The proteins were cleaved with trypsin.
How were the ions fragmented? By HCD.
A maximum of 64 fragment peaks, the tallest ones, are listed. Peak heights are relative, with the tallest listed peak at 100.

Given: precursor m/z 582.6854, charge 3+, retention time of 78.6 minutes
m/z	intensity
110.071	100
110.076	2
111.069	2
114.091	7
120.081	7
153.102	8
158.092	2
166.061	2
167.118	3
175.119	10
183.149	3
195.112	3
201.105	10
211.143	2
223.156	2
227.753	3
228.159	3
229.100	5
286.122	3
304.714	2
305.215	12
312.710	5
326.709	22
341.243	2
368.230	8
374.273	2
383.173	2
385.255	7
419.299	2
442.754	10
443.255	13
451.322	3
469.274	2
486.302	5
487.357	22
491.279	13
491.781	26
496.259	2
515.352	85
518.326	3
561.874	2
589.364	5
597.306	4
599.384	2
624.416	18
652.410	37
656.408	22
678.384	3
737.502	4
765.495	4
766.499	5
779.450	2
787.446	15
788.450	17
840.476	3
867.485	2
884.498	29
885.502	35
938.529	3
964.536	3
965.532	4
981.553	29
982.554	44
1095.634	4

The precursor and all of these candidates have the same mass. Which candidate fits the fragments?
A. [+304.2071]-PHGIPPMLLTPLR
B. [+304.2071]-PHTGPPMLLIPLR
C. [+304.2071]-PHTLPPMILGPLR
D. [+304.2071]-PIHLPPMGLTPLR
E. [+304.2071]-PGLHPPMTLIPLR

D.

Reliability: 99%
Peak assignments: 110.071 (H immonium), 515.352 (b2), 652.410 (b3), 884.498 (y8), 981.553 (y9), 656.408 (y6), 326.709 (b3(2+)), 487.357 (a2), 624.416 (a3), 787.446 (y7), 491.279 (y9(2+)), 305.215 (whole tag), 201.105 (internal-PM-CO), 175.119 (y1), 442.754 (y8(2+)), 368.230 (y3-NH3), 385.255 (y3), 486.302 (y4), 229.100 (internal-PM), 765.495 (b4), 597.306 (internal-PPMGLT), 965.532 (y9-NH3 isotope), 737.502 (a4), 964.536 (y9-NH3), 286.122 (internal-PMG), 195.112 (internal-PP), 167.118 (internal-PP-CO), 183.149 (internal-LP-CO), 374.273 (a1), 469.274 (y4-NH3), 599.384 (y5), 211.143 (internal-LP), 496.259 (internal-PPMGL), 383.173 (internal-PPMG), 158.092 (y1-NH3)